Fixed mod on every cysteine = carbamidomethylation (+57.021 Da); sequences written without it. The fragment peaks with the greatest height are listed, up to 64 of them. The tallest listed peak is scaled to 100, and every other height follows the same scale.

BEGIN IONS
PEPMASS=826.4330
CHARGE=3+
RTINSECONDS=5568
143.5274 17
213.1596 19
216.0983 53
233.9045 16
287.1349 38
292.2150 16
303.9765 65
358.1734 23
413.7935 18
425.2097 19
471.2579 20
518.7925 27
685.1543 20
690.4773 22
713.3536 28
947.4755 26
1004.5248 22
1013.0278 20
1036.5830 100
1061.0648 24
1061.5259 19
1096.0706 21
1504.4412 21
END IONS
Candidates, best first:
  SQAALLEQVQNMQPLLDSNHIK, fairly high
Formula: C106H177N31O35S
Error: +1.1 ppm
Bonds covered: 7 of 21
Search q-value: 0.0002
Protein: Dynactin 3 (P22) (dctn3, Q6GQL6)
Protein positions: 98-119
Organism: Danio rerio
Residues the ladder does not order: S1-Q2, E7-Q13, P14-L16, D17-K22
Fragment matches:
713.3536 → y6
1036.5830 → y9
518.7925 → y9^2
947.4755 → y16^2
1096.0706 → y19^2
216.0983 → b2
287.1349 → b3
358.1734 → b4
471.2579 → b5

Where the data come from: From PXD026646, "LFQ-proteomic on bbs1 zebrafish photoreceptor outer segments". The sample originates from Danio rerio. Conditions of this sample: material: photoreceptor outer segments (retina); genotype: bbs1 knockout; time: adult, 5 months; extract: sucrose gradient enriched outer segments. Digestion of the proteins employed trypsin. The mass spectrometer used was Q Exactive HF, with HCD as the fragmentation method.